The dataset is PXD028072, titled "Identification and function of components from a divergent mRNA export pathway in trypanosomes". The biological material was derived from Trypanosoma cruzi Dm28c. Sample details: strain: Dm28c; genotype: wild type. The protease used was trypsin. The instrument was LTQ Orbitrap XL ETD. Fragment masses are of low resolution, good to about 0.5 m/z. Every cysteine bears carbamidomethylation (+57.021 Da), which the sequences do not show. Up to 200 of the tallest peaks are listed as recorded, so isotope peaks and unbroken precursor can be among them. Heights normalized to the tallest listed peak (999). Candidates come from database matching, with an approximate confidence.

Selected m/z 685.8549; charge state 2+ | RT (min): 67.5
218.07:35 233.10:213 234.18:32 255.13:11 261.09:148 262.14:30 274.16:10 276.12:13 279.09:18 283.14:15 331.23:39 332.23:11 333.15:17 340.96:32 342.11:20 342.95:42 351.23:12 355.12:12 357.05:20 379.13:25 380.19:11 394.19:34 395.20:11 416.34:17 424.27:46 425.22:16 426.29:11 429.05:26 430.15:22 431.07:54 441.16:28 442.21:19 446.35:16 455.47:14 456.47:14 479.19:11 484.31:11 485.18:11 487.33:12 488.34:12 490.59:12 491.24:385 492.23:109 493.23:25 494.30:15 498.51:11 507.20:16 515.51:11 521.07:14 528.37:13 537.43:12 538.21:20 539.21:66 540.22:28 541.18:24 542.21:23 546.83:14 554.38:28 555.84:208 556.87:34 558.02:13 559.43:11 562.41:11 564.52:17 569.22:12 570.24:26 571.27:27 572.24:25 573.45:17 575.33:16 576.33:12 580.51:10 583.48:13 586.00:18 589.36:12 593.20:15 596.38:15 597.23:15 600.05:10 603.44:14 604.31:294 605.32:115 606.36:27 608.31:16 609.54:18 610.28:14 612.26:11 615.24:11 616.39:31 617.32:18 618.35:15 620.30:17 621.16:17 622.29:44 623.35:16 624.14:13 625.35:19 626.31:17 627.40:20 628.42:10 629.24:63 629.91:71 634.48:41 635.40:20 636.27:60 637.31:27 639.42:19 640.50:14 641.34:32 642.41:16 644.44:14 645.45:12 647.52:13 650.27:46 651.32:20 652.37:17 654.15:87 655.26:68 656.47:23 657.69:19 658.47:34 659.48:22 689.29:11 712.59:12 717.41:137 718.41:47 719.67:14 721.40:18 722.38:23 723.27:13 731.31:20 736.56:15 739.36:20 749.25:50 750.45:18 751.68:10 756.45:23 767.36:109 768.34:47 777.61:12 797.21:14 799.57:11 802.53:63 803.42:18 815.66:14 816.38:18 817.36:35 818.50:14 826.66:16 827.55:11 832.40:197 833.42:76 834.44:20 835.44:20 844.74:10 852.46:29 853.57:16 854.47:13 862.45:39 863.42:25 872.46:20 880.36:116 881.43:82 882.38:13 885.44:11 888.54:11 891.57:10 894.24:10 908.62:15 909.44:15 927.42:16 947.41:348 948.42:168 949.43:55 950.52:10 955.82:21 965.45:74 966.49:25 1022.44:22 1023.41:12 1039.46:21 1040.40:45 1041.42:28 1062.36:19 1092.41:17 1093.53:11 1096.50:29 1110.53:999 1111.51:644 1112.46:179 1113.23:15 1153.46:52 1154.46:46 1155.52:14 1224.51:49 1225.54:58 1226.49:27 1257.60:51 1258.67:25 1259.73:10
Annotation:
* 218.07 = y(2)
* 331.23 = y(3)
* 491.24 = y(4)
* 604.31 = y(5)
* 717.41 = y(6)
* 832.40 = y(7)
* 947.41 = y(8)
* 1110.53 = y(9)
* 555.84 = y(9)(2+)
* 1257.60 = y(10)
* 261.09 = b(2)
* 424.27 = b(3)
* 539.21 = b(4)
* 654.15 = b(5)
* 767.36 = b(6)
* 880.36 = b(7)
* 1040.40 = b(8)
* 1153.46 = b(9)
* 1224.51 = b(10)
* 636.27 = b(5)-18
* 749.25 = b(6)-18
* 862.45 = b(7)-18
* 1022.44 = b(8)-18
* 233.10 = a(2)
* 852.46 = a(7)
* 425.22 = b(3) isotope
* 492.23 = y(4) isotope
* 540.22 = b(4) isotope
* 605.32 = y(5) isotope
* 637.31 = b(5)-18 isotope
* 718.41 = y(6) isotope
* 750.45 = b(6)-18 isotope
* 768.34 = b(6) isotope
* 833.42 = y(7) isotope
* 863.42 = b(7)-18 isotope
* 881.43 = b(7) isotope
* 948.42 = y(8) isotope
* 1023.41 = b(8)-18 isotope
* 1041.42 = b(8) isotope
* 1111.51 = y(9) isotope
* 1154.46 = b(9) isotope
* 1258.67 = y(10) isotope
Likeliest peptide: LFYDDLLCIAK
Certainty: very high
Elemental formula: C64H99N13O18S
Calculated mass: 1369.6952 Da
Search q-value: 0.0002
Source protein: CCT-beta (TCDM_04540, V5BL37)
Residues: 153-163
Taxon: Trypanosoma cruzi
Observed mass: 1369.695 Da